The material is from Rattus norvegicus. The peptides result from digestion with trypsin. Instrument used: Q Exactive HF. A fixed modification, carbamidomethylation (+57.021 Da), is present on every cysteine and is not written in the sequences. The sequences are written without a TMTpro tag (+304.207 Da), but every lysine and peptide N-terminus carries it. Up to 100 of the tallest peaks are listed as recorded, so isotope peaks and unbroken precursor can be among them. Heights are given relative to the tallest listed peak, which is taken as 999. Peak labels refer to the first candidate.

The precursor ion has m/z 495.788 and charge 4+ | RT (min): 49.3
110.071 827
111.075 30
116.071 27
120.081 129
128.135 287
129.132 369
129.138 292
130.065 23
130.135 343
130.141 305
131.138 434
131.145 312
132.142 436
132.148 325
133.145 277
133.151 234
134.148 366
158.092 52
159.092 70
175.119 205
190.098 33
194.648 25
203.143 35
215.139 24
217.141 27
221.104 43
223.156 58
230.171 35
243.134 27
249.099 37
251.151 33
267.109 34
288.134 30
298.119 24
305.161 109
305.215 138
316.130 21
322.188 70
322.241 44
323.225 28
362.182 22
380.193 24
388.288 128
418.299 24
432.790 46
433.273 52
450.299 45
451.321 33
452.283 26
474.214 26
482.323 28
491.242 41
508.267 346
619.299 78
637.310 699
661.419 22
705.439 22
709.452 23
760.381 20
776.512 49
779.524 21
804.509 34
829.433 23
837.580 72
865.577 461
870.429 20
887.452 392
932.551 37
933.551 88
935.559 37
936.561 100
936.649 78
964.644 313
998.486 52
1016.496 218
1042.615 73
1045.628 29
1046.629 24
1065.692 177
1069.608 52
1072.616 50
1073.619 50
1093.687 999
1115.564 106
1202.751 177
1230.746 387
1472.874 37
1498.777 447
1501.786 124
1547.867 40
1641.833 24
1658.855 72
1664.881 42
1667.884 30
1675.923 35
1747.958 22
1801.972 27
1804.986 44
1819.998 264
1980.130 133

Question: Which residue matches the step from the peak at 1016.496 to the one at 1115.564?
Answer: Gap of 99.068 observed, consistent with residue mass 99.068 for valine (V).

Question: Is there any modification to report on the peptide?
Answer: None.

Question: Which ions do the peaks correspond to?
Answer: [(110.071, "imm. H"), (111.075, "imm. H iso1"), (120.081, "imm. F"), (128.135, "reporter ion"), (129.132, "reporter ion"), (129.138, "reporter ion"), (130.135, "reporter ion"), (130.141, "reporter ion"), (131.138, "reporter ion"), (131.145, "reporter ion"), (132.142, "reporter ion"), (132.148, "reporter ion"), (133.145, "reporter ion"), (133.151, "reporter ion"), (134.148, "reporter ion"), (158.092, "y1-NH3"), (159.092, "imm. W"), (175.119, "y1"), (215.139, "int IE-CO"), (223.156, "int HI-CO"), (243.134, "int IE"), (249.099, "int EH-H2O"), (251.151, "int HI"), (267.109, "int EH"), (288.134, "int EW-CO"), (298.119, "int EW-H2O"), (305.161, "y2-NH3"), (305.215, "tag ion"), (316.130, "int EW"), (322.188, "y2"), (362.182, "int EHI-H2O"), (380.193, "int EHI"), (433.273, "b1"), (491.242, "y3-NH3"), (508.267, "y3"), (619.299, "y4-H2O"), (637.310, "y4"), (661.419, "int KVE"), (837.580, "a2"), (865.577, "b2"), (870.429, "y6-NH3"), (887.452, "y6"), (936.649, "a3"), (964.644, "b3"), (998.486, "y7-H2O"), (1016.496, "y7"), (1065.692, "a4"), (1093.687, "b4"), (1115.564, "y8"), (1202.751, "a5"), (1230.746, "b5"), (1472.874, "b7"), (1547.867, "y9"), (1980.130, "prec")]

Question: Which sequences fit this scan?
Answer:
* QKVEHIEWFR	very strong, 99%

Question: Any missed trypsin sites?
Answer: Number missed: 1, directly after K2.